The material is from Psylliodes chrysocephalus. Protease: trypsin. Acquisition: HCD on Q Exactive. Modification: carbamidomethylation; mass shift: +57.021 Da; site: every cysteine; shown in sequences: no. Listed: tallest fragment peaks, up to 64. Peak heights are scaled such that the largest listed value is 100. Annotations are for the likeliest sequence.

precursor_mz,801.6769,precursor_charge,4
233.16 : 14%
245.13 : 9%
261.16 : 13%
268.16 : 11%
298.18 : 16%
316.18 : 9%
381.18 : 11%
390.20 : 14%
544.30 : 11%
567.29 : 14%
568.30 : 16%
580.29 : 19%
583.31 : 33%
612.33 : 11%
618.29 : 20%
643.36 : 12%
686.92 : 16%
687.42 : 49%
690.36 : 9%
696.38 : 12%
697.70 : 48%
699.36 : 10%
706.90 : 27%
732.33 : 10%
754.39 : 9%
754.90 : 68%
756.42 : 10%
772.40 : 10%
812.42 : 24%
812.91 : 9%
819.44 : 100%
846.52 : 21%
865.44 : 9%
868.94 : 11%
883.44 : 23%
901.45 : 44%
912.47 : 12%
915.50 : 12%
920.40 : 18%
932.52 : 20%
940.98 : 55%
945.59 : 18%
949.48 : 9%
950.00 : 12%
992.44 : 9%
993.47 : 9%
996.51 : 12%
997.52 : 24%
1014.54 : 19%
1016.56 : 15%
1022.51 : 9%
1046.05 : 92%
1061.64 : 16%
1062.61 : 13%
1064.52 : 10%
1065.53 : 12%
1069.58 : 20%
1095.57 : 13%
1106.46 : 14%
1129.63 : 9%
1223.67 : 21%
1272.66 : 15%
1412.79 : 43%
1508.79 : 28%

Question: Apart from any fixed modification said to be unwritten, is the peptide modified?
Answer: No, nothing to report.

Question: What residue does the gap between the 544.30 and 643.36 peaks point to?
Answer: The gap amounts to 99.06; the matching residue is valine (V) at residue mass 99.07.

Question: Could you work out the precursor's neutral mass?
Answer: (m/z − 1.00728) × 4 = 3202.678 Da.

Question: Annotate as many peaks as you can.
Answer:
| m/z | ion |
|---|---|
| 819.44 | y7 |
| 1046.05 | y19^2 |
| 754.90 | y13^2 |
| 940.98 | y17^2 |
| 697.70 | y19^3 |
| 901.45 | b8 |
| 583.31 | int. PLGSID |
| 1508.79 | y13 |
| 812.42 | y14^2 |
| 997.52 | y18^2 |
| 883.44 | b8-18 |
| 1069.58 | y9 |
| 932.52 | y8 |
| 1014.54 | b9 |
| 298.18 | b3-18 |
| 1272.66 | y23-17^2 |
| 1095.57 | y20^2 |
| 915.50 | y8-17 |
| 643.36 | b6 |
| 996.51 | b9-18 |
| 912.47 | y16^2 |
| 268.16 | int. PLG |
| 544.30 | b5 |
| 868.94 | y15^2 |
| 772.40 | b7 |
| 316.18 | b3 |
| 690.36 | int. PDQVHL |

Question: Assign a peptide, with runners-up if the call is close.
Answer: TTIVEVEEIVPLGSIDPDQVHLPGIYVDR (very high)